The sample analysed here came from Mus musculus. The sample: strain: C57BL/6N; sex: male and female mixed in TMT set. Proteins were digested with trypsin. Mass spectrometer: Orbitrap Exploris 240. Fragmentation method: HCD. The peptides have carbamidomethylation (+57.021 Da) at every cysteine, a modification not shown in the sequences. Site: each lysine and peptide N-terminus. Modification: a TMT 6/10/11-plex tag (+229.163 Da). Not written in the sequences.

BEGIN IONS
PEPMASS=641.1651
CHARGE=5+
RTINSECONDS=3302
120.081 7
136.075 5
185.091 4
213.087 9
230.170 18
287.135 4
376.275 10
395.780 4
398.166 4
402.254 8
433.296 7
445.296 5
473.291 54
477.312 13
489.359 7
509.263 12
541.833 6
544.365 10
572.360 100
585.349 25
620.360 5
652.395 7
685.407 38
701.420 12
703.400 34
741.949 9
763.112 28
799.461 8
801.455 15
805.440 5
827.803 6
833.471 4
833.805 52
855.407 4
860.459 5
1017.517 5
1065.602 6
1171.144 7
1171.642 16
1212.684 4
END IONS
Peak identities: 120.081: immonium F, 136.075: immonium Y, 185.091: int PD-CO, 213.087: int PD, 230.170: whole tag, 376.275: y(1), 395.780: y(3)^2, 398.166: int PDGQ, 402.254: b(2), 433.296: y(2), 445.296: a(3), 473.291: b(3), 477.312: y(4)^2, 541.833: y(5)^2, 544.365: a(4), 572.360: b(4), 585.349: y(6)^2, 620.360: int FKD, 652.395: y(11)^3, 685.407: y(8)^2, 701.420: y(12)^3, 703.400: b(5), 741.949: y(9)^2, 763.112: y(14)^3, 799.461: y(10)^2, 801.455: y(15)^3, 833.805: y(16)^3, 860.459: b(12)^2
Match: ATAVMPDGQFKDISLSEYKGK
Conf.: high
Also possible: -
Modified residues: only the fixed ones; Elemental formula: C133[13C]16H241N29[15N]4O41S; Mass error: -1.1 ppm; Explained intensity: 86%; Bonds covered: 17 of 20; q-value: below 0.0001; Protein: Peroxiredoxin-1 (Prdx1, P35700); Species: Mus musculus; Neutral mass: 3200.789 Da